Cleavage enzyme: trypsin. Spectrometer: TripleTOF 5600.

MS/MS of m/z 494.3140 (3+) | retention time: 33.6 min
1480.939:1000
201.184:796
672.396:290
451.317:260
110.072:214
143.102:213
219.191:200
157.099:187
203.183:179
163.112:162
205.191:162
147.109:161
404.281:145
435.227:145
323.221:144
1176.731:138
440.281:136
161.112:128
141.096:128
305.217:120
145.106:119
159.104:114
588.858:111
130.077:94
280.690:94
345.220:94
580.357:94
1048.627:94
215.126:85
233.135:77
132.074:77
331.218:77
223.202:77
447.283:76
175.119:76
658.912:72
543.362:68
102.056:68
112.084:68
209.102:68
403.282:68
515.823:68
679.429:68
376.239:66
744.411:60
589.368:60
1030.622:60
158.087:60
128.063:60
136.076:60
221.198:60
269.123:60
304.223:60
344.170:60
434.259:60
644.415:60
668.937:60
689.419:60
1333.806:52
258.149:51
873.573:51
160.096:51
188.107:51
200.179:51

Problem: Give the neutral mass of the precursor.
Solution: By the relation M = (m/z − 1.00728) × 3, M is 1479.920 Da.

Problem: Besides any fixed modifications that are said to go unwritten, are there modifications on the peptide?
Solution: Yes. The peptide carries the following: an iTRAQ 8-plex tag on the N-terminus and an iTRAQ 8-plex tag on K7.

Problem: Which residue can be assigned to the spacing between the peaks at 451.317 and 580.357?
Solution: That is a gap of 129.040, so it matches glutamate (E) (residue mass 129.043).

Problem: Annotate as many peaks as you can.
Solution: 102.056 -> imm. E, 280.690 -> b2^2, 331.218 -> y3-H2O^2, 345.220 -> b3^2, 404.281 -> b1, 451.317 -> y1, 515.823 -> b6^2, 543.362 -> b2-NH3, 580.357 -> y2, 672.396 -> b3-NH3, 679.429 -> y3, 689.419 -> b3, 1030.622 -> b6, 1480.939 -> precursor

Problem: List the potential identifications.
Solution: [+304.2054]-VREIVEK[+304.2054] (high, 98%)

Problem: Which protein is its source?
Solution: Plastin-1 (PLS1, Q14651), residues 52 to 58; the same sequence is also encoded elsewhere (other genes: 1).

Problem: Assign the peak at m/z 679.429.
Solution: The peak at m/z 679.429 is y3: the last 3 residues (VEK), charge 1+.